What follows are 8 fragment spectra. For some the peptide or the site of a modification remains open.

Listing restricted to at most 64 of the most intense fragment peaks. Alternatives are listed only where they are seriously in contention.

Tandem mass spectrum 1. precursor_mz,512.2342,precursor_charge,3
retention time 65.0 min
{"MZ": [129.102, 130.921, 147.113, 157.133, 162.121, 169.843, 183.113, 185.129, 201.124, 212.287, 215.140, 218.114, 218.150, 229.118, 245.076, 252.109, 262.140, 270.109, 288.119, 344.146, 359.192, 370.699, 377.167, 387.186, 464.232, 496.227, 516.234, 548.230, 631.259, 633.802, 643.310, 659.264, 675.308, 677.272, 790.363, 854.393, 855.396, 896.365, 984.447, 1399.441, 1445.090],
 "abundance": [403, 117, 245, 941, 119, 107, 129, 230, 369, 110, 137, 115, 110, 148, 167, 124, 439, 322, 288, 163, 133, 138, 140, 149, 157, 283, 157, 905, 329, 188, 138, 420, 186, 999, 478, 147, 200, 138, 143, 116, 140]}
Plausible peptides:
  ASEVEDIIEGNDDK picked at isotope +1, 0.99
Mods: none
Chemical formula: C62H100N16O29
Calculated monoisotopic mass: 1532.6842 Da
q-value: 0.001
From protein: SWI/SNF-related matrix-associated actin-dependent regulator of chromatin subfamily B member 1-A isoform X1 (LOC113503098, A0A7E5WKR5)
What each peak is:
129.10,y1-H2O
147.11,y1
201.12,internal EV-CO
229.12,internal EV
245.08,internal ED
262.14,y2
270.11,b3-H2O
288.12,b3
344.15,internal VED
359.19,a4
377.17,y3
387.19,b4
516.23,b5
548.23,y5
631.26,b6
659.26,y6-H2O
677.27,y6
790.36,y7

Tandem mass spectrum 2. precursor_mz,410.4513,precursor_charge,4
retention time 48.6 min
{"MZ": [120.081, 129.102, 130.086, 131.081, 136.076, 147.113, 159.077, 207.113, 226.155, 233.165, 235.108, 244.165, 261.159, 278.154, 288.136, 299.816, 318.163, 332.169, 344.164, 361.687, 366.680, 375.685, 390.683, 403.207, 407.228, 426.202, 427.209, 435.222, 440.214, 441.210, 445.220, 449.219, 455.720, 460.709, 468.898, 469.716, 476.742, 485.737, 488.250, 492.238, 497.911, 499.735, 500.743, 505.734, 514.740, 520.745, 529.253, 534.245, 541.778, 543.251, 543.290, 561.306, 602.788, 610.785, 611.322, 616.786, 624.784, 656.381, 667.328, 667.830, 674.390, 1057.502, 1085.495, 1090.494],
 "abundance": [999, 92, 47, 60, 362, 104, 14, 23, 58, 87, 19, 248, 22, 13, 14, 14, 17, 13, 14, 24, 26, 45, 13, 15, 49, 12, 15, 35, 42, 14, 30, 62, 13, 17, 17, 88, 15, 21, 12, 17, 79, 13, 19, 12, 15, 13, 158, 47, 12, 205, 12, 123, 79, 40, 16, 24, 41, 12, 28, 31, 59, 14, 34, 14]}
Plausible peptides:
  FSAPRH(cam)GSMGFYPK, 0.65
What each peak is:
120.08,Imm-F
129.10,y1-H2O
130.09,y1-NH3
131.08,internal SA-CO
136.08,Imm-Y
147.11,y1
159.08,internal SA
207.11,a2
226.16,y2-H2O
235.11,b2
244.17,y2
288.14,b3-H2O
299.82,b8 3+
407.23,y3
440.21,b8-H2O 2+
445.22,y11 3+
449.22,b8 2+
468.90,y12 3+
497.91,y13 3+
505.73,b9-H2O 2+
514.74,b9 2+
534.25,b10-H2O 2+
543.25,b10 2+
611.32,y5
616.79,b11 2+
667.33,y11 2+
667.83,y11 2+ 13C
1057.50,a10
1085.50,b10

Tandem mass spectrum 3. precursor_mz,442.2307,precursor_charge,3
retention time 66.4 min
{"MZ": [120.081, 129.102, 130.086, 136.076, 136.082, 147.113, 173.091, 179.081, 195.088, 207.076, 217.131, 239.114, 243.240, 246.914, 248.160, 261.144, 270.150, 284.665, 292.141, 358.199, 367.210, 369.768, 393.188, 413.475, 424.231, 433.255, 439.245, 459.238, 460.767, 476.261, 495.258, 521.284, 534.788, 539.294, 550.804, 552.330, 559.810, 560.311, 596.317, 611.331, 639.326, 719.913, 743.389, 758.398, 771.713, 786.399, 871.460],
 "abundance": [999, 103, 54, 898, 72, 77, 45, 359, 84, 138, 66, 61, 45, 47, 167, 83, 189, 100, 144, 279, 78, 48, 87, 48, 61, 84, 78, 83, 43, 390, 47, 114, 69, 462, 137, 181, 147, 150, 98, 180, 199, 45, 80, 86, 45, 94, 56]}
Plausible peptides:
  (carb)-YIRYFPGHTK, 0.90
Mods: carbamylation on the N-terminus
Chemical formula: C63H89N17O15
Calculated monoisotopic mass: 1323.6724 Da
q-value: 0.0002
From protein: WD repeat-containing protein 82 (LOC113501566, A0A7E5WCY0)
What each peak is:
120.08,Imm-F
129.10,y1-H2O
130.09,y1-NH3
136.08,Imm-Y
147.11,y1
179.08,a1
195.09,internal GH
207.08,b1
239.11,internal HT
248.16,y2
261.14,y5-H2O 2+
270.15,y5 2+
292.14,internal PGH
367.21,y3-H2O
393.19,internal PGHT
424.23,y4-H2O
433.26,internal IRY
459.24,b3-NH3
476.26,b3
521.28,y5-H2O
539.29,y5
550.80,y9-H2O 2+
559.81,y9 2+
560.31,y9 2+ 13C
611.33,a4
639.33,b4
758.40,a5
786.40,b5

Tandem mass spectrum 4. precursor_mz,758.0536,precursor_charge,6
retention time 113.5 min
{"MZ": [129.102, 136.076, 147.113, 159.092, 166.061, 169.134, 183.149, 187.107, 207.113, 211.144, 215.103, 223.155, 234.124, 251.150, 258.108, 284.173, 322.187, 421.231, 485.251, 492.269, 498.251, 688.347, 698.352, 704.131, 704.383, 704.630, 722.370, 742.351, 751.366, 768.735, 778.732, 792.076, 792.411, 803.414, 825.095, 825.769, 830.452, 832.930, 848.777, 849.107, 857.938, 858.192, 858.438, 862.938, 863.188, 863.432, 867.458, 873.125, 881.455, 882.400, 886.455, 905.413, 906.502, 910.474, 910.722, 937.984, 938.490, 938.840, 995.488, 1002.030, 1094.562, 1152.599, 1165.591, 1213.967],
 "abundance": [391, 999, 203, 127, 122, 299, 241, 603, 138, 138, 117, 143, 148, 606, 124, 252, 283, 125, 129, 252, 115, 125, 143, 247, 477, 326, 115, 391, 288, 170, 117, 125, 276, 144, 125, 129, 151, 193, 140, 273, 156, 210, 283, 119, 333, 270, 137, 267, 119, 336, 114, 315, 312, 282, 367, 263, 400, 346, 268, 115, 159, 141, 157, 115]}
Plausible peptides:
  LHAYEQYPITTVLQMVGRAC(cam)RPLQDEHAVAVLMC(cam)VAHHK picked at isotope +1, 0.90
Mods: carbamidomethylation on C20 and carbamidomethylation on C34
Chemical formula: C199H317N59O55S4
Calculated monoisotopic mass: 4541.2705 Da
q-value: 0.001
From protein: U5 small nuclear ribonucleoprotein 200 kDa helicase (LOC113505650, A0A7E5WTU0)
What each peak is:
129.10,y1-H2O
136.08,Imm-Y
147.11,y1
223.16,a2
234.12,b4-H2O 2+
251.15,b2
284.17,y2
322.19,b3
421.23,y3
485.25,b4
492.27,y4
498.25,y8 2+
742.35,b6
751.37,y6
792.41,y14-H2O 2+
882.40,y7
905.41,b7
995.49,y8
1094.56,y9
1165.59,y10

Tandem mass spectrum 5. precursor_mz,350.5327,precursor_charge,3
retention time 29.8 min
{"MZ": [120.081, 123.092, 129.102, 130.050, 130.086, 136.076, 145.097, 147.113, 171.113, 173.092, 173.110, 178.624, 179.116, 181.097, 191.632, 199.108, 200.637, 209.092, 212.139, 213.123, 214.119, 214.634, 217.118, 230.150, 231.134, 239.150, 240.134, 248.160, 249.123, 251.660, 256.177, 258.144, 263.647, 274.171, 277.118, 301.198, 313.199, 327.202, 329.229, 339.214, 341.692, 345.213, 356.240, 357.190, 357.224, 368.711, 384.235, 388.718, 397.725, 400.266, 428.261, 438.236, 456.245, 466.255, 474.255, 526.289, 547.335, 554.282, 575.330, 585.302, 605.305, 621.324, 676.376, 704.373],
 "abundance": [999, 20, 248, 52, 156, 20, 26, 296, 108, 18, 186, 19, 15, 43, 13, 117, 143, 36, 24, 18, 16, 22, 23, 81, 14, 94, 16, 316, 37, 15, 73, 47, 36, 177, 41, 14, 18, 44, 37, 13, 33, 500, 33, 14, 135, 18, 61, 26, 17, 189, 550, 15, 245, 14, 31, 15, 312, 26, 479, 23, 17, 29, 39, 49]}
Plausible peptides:
  VRTAFEPTK picked at isotope +1, 0.99
Mods: none
Chemical formula: C47H77N13O14
Calculated monoisotopic mass: 1047.5713 Da
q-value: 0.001
From protein: La-related protein 1-like (LOC113508673, A0A7E5X2W4)
What each peak is:
120.08,b2-NH3 2+
129.10,y1-H2O
130.09,y1-NH3
145.10,internal TA-CO
147.11,y1
171.11,internal PT-CO
173.09,internal TA
173.11,y3 2+
179.12,b3 2+
181.10,internal PT-H2O
199.11,internal PT
214.63,b4 2+
230.15,y2-H2O
231.13,y2-NH3
239.15,b2-NH3
248.16,y2
249.12,internal FE-CO
256.18,b2
277.12,internal FE
327.20,y3-H2O
329.23,a3
339.21,b3-H2O
345.21,y3
357.22,b3
400.27,a4
428.26,b4
456.25,y4-H2O
466.26,y8-H2O 2+
474.26,y4
547.34,a5
575.33,b5
621.32,y5
676.38,a6
704.37,b6

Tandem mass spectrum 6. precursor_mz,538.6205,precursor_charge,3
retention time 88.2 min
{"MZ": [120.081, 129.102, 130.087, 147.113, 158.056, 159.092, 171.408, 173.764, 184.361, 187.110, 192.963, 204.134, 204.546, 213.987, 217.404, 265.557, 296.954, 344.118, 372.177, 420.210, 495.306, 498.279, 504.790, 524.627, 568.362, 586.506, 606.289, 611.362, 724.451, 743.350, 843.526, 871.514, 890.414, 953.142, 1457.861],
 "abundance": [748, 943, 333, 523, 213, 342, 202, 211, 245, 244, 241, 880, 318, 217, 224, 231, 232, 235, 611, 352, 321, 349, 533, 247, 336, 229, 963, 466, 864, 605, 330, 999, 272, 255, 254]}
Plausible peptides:
  (carb)-QGRILLFHWSEGK, 0.85
Mods: carbamylation on the N-terminus
Chemical formula: C74H112N22O19
Calculated monoisotopic mass: 1612.8474 Da
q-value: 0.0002
From protein: DNA damage-binding protein 1 (LOC113492460, A0A7E5VBV3)
What each peak is:
120.08,Imm-F
129.10,y1-H2O
130.09,y1-NH3
147.11,y1
159.09,Imm-W
187.11,y2-NH3
204.13,y2
372.18,y6 2+
420.21,y4
498.28,b4
504.79,b8 2+
606.29,y5
611.36,b5
724.45,b6
743.35,y6
843.53,a7
871.51,b7
890.41,y7

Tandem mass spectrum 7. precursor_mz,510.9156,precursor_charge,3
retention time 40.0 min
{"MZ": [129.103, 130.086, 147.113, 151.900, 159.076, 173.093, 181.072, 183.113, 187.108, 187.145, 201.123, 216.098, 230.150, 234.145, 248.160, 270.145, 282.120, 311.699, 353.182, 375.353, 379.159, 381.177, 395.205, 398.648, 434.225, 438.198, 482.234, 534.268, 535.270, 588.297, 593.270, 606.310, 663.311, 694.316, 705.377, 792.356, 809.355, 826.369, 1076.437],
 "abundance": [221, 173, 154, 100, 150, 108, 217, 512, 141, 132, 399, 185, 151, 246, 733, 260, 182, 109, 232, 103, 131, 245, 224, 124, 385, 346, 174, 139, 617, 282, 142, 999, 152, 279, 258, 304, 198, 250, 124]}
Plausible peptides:
  (carb)-HTLSETNVATGETK, 0.85
Mods: carbamylation on the N-terminus
Chemical formula: C62H103N19O26
Calculated monoisotopic mass: 1529.7322 Da
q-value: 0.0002
From protein: Succinate dehydrogenase [ubiquinone] flavoprotein subunit, mitochondrial (LOC113493067, A0A7E5VEH7)
What each peak is:
129.10,y1-H2O
130.09,y1-NH3
147.11,y1
159.08,internal TG
173.09,internal AT
181.07,b1
183.11,internal LS-H2O
201.12,internal LS
216.10,internal TN
230.15,y2-H2O
248.16,y2
282.12,b2
395.21,b3
434.23,y4
482.23,b4
535.27,y5
588.30,y6-H2O
593.27,b5-H2O
606.31,y6
694.32,b6-H2O
705.38,y7
826.37,b7

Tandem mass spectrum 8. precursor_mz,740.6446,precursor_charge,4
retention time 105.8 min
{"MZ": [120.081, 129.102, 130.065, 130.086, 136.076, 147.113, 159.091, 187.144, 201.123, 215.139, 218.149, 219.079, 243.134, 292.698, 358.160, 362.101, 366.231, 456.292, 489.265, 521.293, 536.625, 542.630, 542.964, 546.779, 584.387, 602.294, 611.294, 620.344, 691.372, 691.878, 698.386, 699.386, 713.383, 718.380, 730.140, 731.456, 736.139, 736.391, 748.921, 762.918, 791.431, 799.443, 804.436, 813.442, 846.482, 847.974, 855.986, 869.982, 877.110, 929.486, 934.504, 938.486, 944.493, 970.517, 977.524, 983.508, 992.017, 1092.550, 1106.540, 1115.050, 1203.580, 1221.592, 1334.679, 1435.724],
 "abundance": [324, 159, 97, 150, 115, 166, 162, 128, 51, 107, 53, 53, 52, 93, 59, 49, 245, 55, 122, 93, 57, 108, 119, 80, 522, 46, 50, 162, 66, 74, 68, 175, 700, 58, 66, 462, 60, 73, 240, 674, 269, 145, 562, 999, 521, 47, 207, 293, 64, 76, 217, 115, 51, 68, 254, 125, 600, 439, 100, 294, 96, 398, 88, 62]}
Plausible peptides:
  (carb)-IRDASVTVRPTWVTIEDMDFPRLAK, 0.25
What each peak is:
120.08,Imm-F
129.10,a1
130.09,y1-NH3
147.11,y1
159.09,Imm-W
187.14,internal TI-CO
201.12,y2-NH3
215.14,internal TI
218.15,y2
243.13,internal IE
292.70,y5 2+
358.16,internal IED
362.10,internal DMD
366.23,y6 2+
456.29,internal VTVR
489.27,y8 2+
521.29,b9 2+
542.63,b14 3+
542.96,b14 3+ 13C
546.78,y9 2+
584.39,y5
602.29,y10-H2O 2+
611.29,y10 2+
620.34,b11 2+
698.39,internal PTWVTI
713.38,b12 2+
731.46,y6
736.14,parent-H2O 4+
736.39,parent-NH3 4+
762.92,b13 2+
804.44,b14-H2O 2+
813.44,b14 2+
846.48,y7
869.98,b15 2+
877.11,b22 3+
934.50,b16 2+
938.49,b24 3+
977.52,y8
983.51,b17-NH3 2+
992.02,b17 2+
1092.55,y9
1106.54,b19-NH3 2+
1115.05,b19 2+
1203.58,y10-H2O
1221.59,y10
1334.68,y11
1435.72,y12

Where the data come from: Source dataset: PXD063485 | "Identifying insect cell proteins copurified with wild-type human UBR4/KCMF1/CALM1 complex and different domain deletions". The sample was obtained from Trichoplusia ni. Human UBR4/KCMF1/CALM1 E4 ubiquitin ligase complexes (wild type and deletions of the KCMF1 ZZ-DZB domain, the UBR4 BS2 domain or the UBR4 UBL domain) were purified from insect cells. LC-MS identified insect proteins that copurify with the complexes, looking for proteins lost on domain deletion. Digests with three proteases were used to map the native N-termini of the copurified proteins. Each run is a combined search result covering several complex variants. The sample: strain: High Five cells; material: purified recombinant human UBR4/KCMF1/CALM1 complex with copurified insect proteins; extract: HisTrap affinity and size-exclusion purification. Protein cleavage by trypsin. Instrument used: Orbitrap Exploris 480. Fragmentation used: HCD.